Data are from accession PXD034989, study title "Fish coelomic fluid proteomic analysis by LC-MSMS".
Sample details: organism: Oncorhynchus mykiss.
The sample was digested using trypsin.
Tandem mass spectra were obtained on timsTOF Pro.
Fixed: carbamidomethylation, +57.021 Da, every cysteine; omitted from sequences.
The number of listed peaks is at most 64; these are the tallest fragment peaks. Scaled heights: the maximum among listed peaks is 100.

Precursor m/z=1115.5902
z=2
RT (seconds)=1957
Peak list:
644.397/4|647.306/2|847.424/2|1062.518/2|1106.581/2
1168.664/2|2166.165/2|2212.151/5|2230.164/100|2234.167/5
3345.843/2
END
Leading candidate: M[Oxidation]EGTVLSLNTPGQELPTVTVK, probability 0.60
Labelled peaks: 644.397 = y6, 647.306 = b6, 847.424 = b8, 1062.518 = b10, 1106.581 = p-H2O 2+, 1168.664 = y11, 2230.164 = p